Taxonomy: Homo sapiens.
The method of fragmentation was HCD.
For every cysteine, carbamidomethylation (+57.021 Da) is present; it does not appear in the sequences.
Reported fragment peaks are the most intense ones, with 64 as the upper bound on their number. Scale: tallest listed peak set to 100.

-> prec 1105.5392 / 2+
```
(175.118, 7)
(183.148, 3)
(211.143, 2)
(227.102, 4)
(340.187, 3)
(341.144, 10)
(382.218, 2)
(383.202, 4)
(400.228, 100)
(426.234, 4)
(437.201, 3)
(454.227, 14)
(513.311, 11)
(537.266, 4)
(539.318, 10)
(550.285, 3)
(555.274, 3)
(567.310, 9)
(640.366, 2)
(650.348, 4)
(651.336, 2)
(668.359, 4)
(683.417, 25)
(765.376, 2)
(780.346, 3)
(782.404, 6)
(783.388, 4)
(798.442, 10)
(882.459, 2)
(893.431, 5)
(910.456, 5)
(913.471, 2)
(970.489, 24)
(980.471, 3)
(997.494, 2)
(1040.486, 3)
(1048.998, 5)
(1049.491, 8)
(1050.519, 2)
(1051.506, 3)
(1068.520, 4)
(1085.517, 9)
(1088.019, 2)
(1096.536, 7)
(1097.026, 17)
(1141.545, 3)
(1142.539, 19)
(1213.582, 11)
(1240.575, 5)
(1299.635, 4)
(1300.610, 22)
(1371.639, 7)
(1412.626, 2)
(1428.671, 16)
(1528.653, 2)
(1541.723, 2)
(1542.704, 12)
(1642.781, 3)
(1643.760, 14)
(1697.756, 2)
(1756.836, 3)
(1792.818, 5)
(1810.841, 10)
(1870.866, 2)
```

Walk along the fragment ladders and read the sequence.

For precursor m/z 1105.5392 and charge 2+: neutral mass 2209.064 Da.

y series, read from the C-terminus, beginning at water plus a proton (19.018):
y1 175.118: +156.100 = R
y3 400.228: +225.110 = a gap consistent with P + Q
y4 513.311: +113.083 = L/I
y6 683.417: +170.106 = a gap consistent with A + V, or G + L/I
y7 798.442: +115.025 = D
y8 913.471: +115.029 = D
y9 970.489: +57.018 = G
y10 1085.517: +115.028 = possibly D
y11 1142.539: +57.022 = G
y12 1213.582: +71.043 = A
y13 1300.610: +87.028 = S
y14 1371.639: +71.029 = A
y15 1428.671: +57.032 = G
y16 1542.704: +114.033 = N
y17 1643.760: +101.056 = T
y18 1756.836: +113.076 = L/I
y19 1870.866: +114.030 = N
From the final y ion to the full peptide (MH+): 339.21 = an open gap

Reading from the N-terminal end, the b series starts at a proton (1.007):
b2 211.143: +210.136 = a gap consistent with L/I + P
b3 340.187: +129.044 = E
b4 454.227: +114.040 = N
b5 567.310: +113.083 = L/I
b6 668.359: +101.049 = T
b7 782.404: +114.045 = N
b? 910.456: +128.052 = a gap consistent with Q, or A + G
b? 997.494: +87.038 = S
b? 1068.520: +71.026 = A
b? 1240.575: +172.055 = a gap consistent with D + G
b? 1412.626: +172.051 = a gap consistent with D + G
b? 1697.756: +285.130 = a gap consistent with E + R, or V + W
b? 1810.841: +113.085 = L/I
Taking water and the last b ion from MH+ leaves 381.22 = an open gap

Partial sequence: {210.136}ENLTNGASAG{115.028}GDD{170.106}L{225.110}R. L is written for L/I.

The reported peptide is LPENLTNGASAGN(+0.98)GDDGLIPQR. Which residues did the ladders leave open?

210.136: LP, 210.137 by calculation
115.028: N(+0.98), 115.027 by calculation
170.106: GL, 170.106 by calculation
225.110: PQ, 225.111 by calculation
The peptide's calculated mass is 2209.061 Da.

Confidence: confident, 99%
Matched peaks:
175.12,y1
183.15,a2
211.14,b2
227.10,internal PE
340.19,b3
341.14,internal PEN
382.22,y3-H2O
383.20,y3-NH3
400.23,y3
426.23,a4
437.20,b4-NH3
454.23,b4
513.31,y4
539.32,a5
550.29,b5-NH3
555.27,internal PENLT
567.31,b5
640.37,a6
650.35,b6-H2O
651.34,b6-NH3
668.36,b6
683.42,y6
765.38,b7-NH3
782.40,b7
798.44,y7
882.46,a9
893.43,b9-NH3
910.46,b9
913.47,y8
970.49,y9
980.47,b10-NH3
997.49,b10
1040.49,y21-NH3(2+)
1049.00,y21(2+)
1049.49,y21(2+) iso1
1050.52,b11-H2O
1051.51,b11-NH3
1068.52,b11
1085.52,y10
1096.54,p-H2O(2+)
1097.03,p-NH3(2+)
1142.54,y11
1213.58,y12
1240.58,b13
1300.61,y13
1371.64,y14
1412.63,b15
1428.67,y15
1542.70,y16
1643.76,y17
1697.76,b18
1756.84,y18
1792.82,b19-H2O
1810.84,b19
1870.87,y19